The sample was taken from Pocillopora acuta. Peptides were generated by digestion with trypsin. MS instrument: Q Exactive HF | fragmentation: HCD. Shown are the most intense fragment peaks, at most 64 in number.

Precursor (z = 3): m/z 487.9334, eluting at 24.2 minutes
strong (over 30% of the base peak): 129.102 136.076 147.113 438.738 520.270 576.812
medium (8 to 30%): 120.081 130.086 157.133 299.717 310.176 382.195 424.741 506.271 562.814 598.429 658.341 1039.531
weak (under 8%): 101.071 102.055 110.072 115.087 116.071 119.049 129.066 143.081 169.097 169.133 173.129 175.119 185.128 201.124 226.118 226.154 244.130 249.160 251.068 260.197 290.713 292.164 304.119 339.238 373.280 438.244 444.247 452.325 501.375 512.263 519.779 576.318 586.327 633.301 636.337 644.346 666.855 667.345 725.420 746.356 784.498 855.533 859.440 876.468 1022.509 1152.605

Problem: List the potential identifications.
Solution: RRESYAIYIYK - 99%

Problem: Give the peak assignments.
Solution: 102.055 = immonium E | 129.102 = y1-H2O+ | 130.086 = y1-NH3+ | 136.076 = immonium Y | 147.113 = y1+ | 157.133 = AI-CO internal | 185.128 = AI internal | 292.164 = y2-H2O+ | 310.176 = y2+ | 382.195 = b6++ | 438.738 = b7++ | 520.270 = b8++ | 576.812 = b9++ | 586.327 = y4+ | 644.346 = y10-H2O++ | 658.341 = b10++ | 746.356 = b6-NH3+ | 859.440 = b7-NH3+ | 876.468 = b7+ | 1022.509 = b8-NH3+ | 1039.531 = b8+ | 1152.605 = b9+

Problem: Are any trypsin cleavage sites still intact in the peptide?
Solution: 2, C-terminal to R1 and R2.

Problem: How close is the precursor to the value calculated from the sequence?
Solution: Referenced to the computed m/z of 487.9331, the error is +0.5 ppm.

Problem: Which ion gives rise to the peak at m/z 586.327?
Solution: Ion y4+ is the peak at m/z 586.327: the last 4 residues (YIYK), charge 1+.

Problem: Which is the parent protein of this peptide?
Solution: Histone H2B (pdam_00017709, A0A3M6TXL2, Pocillopora damicornis), residues 31 to 41 (not unique: other genes encoding it, 7).